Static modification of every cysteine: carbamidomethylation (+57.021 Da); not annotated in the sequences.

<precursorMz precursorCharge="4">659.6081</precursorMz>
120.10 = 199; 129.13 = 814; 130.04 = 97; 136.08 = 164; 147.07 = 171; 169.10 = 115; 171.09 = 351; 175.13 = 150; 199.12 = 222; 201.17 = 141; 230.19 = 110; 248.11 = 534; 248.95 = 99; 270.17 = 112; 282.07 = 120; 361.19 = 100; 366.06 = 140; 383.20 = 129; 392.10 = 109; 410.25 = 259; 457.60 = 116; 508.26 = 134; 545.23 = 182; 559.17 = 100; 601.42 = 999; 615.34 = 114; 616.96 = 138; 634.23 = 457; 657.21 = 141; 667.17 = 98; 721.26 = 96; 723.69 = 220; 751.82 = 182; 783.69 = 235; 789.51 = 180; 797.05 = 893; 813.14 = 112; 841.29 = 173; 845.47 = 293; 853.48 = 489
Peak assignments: imm(F) (120.10) | y1-H2O (129.13) | imm(Y) (136.08) | y1 (147.07) | a2 (171.09) | b2 (199.12) | y2-H2O (230.19) | y2 (248.11) | b3 (270.17) | y3 (361.19) | b4 (383.20) | y5 (545.23) | y11++ (601.42) | y13++ (723.69) | y19+++ (751.82) | y20+++ (789.51) | y14++ (797.05) | y15++ (853.48)
Assignment: TPALKYQQLFEDIRGQSDIAITK
Probability: 99%
Modifications: none | Molecular formula: C118H191N31O37 | Calculated monoisotopic mass: 2634.4017 Da | Error: +0.6 ppm | Intensity explained: 64% | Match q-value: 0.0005 | Precursor neutral mass: 2634.403 Da | Order taken from the database: T1-P2, K5-Q8, E11-D12, I13-D18, I19-A20

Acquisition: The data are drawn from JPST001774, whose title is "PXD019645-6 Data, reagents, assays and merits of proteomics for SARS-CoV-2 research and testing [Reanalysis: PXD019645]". Cell line lysates digested to peptides, analysed on an Orbitrap Fusion Lumos; includes stable isotope labelled and PRM assays; these runs are reprocessed search results. Digest: trypsin. Instrument = Orbitrap Fusion Lumos. The fragment scans are low resolution (about ±0.5 m/z).